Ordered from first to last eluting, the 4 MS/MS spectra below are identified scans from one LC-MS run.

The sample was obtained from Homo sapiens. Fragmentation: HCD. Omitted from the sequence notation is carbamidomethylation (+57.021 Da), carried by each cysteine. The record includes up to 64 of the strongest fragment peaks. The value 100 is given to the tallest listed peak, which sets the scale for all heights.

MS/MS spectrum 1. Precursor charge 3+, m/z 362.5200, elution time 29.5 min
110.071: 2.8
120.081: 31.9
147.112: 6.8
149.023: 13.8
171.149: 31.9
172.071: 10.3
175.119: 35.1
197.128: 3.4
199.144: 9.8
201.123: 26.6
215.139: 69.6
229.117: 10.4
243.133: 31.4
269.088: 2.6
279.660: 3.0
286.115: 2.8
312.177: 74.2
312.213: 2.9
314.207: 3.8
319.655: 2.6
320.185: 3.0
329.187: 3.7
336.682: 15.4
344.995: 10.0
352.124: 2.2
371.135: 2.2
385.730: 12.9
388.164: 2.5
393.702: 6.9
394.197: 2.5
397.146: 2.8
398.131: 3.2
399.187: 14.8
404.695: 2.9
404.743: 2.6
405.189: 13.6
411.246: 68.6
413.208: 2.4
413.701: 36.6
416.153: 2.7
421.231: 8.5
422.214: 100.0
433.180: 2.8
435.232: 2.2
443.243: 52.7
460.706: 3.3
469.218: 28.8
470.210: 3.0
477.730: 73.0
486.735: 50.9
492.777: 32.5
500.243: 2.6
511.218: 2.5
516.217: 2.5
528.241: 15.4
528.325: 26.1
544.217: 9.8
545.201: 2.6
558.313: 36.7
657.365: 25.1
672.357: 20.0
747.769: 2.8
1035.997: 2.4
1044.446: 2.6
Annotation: {"175.12": "y_1", "312.18": "y_2", "411.25": "y_3", "558.31": "y_4", "279.66": "y_4^2+", "672.36": "y_5", "336.68": "y_5^2+", "393.70": "y_6^2+", "422.21": "y_7^2+", "486.74": "y_8^2+", "243.13": "b_2", "528.24": "b_5", "413.70": "y_7-NH3^2+", "477.73": "y_8-H2O^2+", "511.22": "b_5-NH3", "215.14": "a_2", "500.24": "a_5", "172.07": "internal GN", "286.12": "internal GNN", "433.18": "internal GNNF", "110.07": "H immonium", "120.08": "F immonium"}
Match: LEGNNFVHR
Conf.: 0.99
Alternative assignments: none close
Mass error: -3.0 ppm
Backbone bonds with an ion: 8 of 8

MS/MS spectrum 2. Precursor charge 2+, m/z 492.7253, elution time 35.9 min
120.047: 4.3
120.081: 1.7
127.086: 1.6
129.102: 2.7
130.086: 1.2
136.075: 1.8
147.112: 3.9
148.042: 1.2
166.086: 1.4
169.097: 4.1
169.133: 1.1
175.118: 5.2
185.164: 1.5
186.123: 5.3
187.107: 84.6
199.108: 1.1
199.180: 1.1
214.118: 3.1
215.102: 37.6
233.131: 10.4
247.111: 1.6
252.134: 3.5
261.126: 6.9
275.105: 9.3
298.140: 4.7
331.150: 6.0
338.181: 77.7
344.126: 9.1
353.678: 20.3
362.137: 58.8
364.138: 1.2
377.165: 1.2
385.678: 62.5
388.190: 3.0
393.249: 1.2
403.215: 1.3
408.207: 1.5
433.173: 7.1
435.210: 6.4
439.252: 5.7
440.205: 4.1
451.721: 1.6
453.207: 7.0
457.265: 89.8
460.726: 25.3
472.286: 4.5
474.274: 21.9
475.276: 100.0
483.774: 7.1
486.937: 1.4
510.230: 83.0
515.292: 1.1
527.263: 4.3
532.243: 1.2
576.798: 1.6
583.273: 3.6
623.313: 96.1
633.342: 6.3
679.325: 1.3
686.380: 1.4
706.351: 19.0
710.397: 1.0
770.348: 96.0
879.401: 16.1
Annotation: {"175.12": "y_1", "338.18": "y_2", "453.21": "y_3", "510.23": "y_4", "623.31": "y_5", "770.35": "y_6", "385.68": "y_6^2+", "435.21": "y_7^2+", "215.10": "b_2", "362.14": "b_3", "532.24": "b_5", "706.35": "y_6-CH4SO", "353.68": "y_6-CH4SO^2+", "377.17": "y_6-NH3^2+", "403.22": "y_7-CH4SO^2+", "298.14": "b_3-CH4SO", "344.13": "b_3-H2O", "583.27": "b_6-CH4SO", "187.11": "a_2", "460.73": "precursor-CH4SO^2+", "233.13": "internal M(+15.99)L-CO", "247.11": "internal VM(+15.99)", "261.13": "internal M(+15.99)L", "433.17": "internal M(+15.99)LGD", "136.08": "Y immonium"}
Match: DVM(+15.99)LGDYR
Conf.: 0.99
Alternative assignments: none close
Mass error: -2.2 ppm
Backbone bonds with an ion: 7 of 7

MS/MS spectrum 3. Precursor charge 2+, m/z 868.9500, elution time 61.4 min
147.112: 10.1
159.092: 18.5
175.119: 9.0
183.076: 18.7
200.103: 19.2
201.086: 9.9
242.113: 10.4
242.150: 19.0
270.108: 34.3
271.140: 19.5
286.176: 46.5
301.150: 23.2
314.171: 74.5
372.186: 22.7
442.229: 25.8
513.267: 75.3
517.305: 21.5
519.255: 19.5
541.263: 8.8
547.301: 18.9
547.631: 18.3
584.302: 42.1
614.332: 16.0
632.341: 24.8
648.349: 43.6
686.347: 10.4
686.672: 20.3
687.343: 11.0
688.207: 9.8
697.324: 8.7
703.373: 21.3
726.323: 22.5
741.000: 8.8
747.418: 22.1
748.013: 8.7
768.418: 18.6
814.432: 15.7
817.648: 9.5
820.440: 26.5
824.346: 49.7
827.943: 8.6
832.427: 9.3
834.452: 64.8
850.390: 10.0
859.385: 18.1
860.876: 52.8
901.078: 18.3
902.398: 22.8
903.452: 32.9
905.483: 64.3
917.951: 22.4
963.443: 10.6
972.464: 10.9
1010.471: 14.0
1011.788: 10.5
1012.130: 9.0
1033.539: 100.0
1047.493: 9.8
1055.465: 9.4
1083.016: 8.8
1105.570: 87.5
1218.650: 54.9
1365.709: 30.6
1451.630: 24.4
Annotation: {"175.12": "y_1", "517.31": "y_4", "648.35": "y_5", "747.42": "y_6", "834.45": "y_7", "905.48": "y_8", "1105.57": "y_10", "1218.65": "y_11", "1365.71": "y_12", "301.15": "b_3", "372.19": "b_4", "519.26": "b_5", "632.34": "b_6", "703.37": "b_7", "832.43": "b_8", "903.45": "b_9", "614.33": "b_6-H2O", "686.35": "b_7-NH3", "972.46": "b_10-H2O", "271.14": "internal AQA", "314.17": "internal LAE"}
Match: TAQAFLAEASVMTQLR
Conf.: 0.99
Alternative assignments: none close
Mass error: -4.2 ppm
Backbone bonds with an ion: 11 of 15

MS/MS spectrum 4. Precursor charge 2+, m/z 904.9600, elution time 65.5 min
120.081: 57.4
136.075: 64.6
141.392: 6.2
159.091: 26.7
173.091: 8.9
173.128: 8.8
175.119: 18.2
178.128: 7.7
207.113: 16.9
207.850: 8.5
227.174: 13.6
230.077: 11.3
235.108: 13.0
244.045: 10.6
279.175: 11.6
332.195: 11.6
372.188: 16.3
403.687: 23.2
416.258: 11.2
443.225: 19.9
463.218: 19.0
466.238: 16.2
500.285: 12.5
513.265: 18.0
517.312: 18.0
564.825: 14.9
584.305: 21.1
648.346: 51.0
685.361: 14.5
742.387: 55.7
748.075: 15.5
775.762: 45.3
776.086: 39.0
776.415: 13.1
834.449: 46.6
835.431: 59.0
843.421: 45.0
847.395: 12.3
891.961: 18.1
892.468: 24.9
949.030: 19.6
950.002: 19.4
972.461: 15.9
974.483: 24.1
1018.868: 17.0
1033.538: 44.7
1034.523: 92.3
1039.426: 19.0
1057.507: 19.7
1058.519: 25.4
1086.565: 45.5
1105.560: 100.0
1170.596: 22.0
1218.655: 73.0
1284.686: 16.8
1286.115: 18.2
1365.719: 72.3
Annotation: {"175.12": "y_1", "416.26": "y_3", "517.31": "y_4", "648.35": "y_5", "834.45": "y_7", "1034.52": "y_9", "1105.56": "y_10", "1218.66": "y_11", "1365.72": "y_12", "173.09": "b_2", "372.19": "b_4", "443.23": "b_5", "974.48": "b_10", "500.29": "y_4-NH3", "685.36": "b_7-H2O", "332.20": "internal AFL", "120.08": "F immonium"}
Match: ATAQAFLAEASVMTQLR at M+1
Conf.: 0.90
Alternative assignments: none close
Backbone bonds with an ion: 11 of 16